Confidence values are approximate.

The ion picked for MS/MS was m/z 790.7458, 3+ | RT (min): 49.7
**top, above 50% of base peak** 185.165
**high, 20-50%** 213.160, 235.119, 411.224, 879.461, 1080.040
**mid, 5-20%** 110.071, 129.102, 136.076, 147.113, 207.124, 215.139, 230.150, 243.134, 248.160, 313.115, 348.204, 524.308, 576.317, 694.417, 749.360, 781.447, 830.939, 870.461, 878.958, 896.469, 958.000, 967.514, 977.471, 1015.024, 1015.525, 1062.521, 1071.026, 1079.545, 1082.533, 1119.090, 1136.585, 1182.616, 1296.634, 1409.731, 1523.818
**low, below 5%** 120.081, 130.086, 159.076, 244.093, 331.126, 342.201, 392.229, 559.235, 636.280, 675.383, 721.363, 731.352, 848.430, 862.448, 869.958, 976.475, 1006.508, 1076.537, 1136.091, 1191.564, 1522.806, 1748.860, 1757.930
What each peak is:
Imm-H: 110.071
y(1)-H2O: 129.102
y(1)-NH3: 130.086
Imm-Y: 136.076
y(1): 147.113
SA internal: 159.076
a(2): 185.165
PH-CO internal: 207.124
b(2): 213.160
LE-CO internal: 215.139
y(2)-H2O: 230.150
PH internal: 235.119
LE internal: 243.134
EN internal: 244.093
y(2): 248.160
ENS-H2O internal: 313.115
ENS internal: 331.126
b(3): 342.201
PHL internal: 348.204
y(3): 411.224
y(4): 524.308
PHLLD internal: 576.317
PHLLDV internal: 675.383
y(6): 694.417
y(7): 781.447
b(8): 848.430
y(16)-H2O²⁺: 869.958
y(16)-NH3²⁺: 870.461
y(16)²⁺: 878.958
y(8)-NH3: 879.461
y(8): 896.469
y(18)²⁺: 958.000
y(9): 967.514
y(19)-NH3²⁺: 1006.508
y(19)²⁺: 1015.024
y(19)²⁺ 13C: 1015.525
y(20)-NH3²⁺: 1071.026
y(20)²⁺: 1079.545
y(10): 1082.533
y(21)²⁺: 1136.091
y(21)²⁺ 13C: 1136.585
y(12): 1296.634
y(13): 1409.731
y(14): 1522.806
y(14) 13C: 1523.818
Top hit: VLENSAPHLLDVDADSGLLYTK [confident, 99%]
Calculated mass: 2369.2115 Da | Precursor mass error: +1.7 ppm | Bond coverage: 17 of 21 | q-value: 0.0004 | Precursor neutral mass: 2369.216 Da

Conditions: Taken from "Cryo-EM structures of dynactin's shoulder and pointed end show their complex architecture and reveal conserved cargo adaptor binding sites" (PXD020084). This sample is of Homo sapiens origin. Conditions of this sample: run type: fraction series; material: purified dynactin complex from brain; treatment: BS3 crosslinking; dose: 1.5 mM BS3; time: 2 hours crosslinking at 4 °C; extract: peptide size exclusion crosslink enrichment; fraction: SEC fraction 10. Protein digestion was performed with trypsin. Data acquired on Orbitrap Fusion Lumos.